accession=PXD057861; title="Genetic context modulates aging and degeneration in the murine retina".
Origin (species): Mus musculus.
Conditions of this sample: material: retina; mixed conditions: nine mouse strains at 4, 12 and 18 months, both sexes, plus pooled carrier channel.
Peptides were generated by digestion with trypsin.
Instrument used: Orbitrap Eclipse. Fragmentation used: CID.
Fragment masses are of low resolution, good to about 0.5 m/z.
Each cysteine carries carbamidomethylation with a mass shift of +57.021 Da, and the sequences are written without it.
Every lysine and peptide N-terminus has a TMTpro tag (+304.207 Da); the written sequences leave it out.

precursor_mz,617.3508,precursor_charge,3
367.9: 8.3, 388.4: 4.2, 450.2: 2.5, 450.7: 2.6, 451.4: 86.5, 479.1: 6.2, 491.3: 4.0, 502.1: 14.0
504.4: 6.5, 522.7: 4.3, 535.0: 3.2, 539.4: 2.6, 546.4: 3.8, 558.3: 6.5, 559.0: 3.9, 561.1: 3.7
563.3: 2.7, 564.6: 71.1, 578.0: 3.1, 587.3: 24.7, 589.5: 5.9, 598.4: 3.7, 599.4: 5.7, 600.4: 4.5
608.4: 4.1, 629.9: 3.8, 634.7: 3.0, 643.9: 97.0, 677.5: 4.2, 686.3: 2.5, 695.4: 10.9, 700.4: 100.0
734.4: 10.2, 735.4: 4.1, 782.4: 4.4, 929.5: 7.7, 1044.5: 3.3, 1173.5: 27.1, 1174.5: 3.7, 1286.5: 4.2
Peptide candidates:
  WGFSFDEILK, 99%
Modifications: only the fixed ones; Theoretical neutral mass: 1849.0271 Da; Error: +1.9 ppm; Share of listed intensity explained: 79%; Bonds covered: 8 of 9; Order not shown by the fragments: G2-F3
Explained peaks: 451.4 y1; 491.3 b1; 535.0 y6²⁺; 546.4 y2-H2O; 564.6 y2; 587.3 b7²⁺; 643.9 b8²⁺; 695.4 b3; 700.4 b9²⁺; 782.4 b4; 929.5 b5; 1044.5 b6; 1173.5 b7; 1174.5 b7 13C; 1286.5 b8